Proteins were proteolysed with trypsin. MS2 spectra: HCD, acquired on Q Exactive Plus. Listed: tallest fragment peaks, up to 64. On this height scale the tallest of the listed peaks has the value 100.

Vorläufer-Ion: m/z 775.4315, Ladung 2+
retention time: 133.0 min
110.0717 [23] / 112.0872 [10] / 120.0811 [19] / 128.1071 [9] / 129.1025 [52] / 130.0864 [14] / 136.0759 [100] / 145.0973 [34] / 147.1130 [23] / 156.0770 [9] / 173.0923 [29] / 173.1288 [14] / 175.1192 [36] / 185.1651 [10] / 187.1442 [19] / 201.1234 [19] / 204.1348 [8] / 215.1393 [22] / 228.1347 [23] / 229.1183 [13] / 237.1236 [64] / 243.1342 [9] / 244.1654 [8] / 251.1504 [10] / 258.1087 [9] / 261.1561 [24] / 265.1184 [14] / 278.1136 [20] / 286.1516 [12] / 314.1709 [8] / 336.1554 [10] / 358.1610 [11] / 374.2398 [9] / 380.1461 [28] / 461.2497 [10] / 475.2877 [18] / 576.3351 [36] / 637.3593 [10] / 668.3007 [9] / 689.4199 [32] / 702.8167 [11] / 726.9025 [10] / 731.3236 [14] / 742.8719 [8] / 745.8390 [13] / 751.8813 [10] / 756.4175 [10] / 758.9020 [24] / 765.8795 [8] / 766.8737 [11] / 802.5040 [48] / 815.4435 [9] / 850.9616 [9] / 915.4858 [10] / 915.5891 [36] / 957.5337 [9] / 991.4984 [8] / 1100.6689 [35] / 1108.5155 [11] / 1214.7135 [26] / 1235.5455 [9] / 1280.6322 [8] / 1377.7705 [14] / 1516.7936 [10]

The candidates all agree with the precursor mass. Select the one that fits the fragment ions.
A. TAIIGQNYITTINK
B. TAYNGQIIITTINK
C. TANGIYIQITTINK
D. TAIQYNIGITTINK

B
Matches among the b and y ions: 8 for A, 13 for B, 8 for C and 8 for D.

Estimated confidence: confident, 99%
What each peak is:
- Y immonium, 136.08
- y1-H2O+, 129.10
- y7+, 802.50
- y8+, 915.59
- y5+, 576.34
- y10+, 1100.67
- a2+, 145.10
- y6+, 689.42
- b2+, 173.09
- y11+, 1214.71
- y2+, 261.16
- internal IN, 228.13
- y1+, 147.11
- internal IT, 215.14
- internal YN, 278.11
- internal IT-CO, 187.14
- y4+, 475.29
- y1-NH3+, 130.09
- y12+, 1377.77
- b3+, 336.16
- y3+, 374.24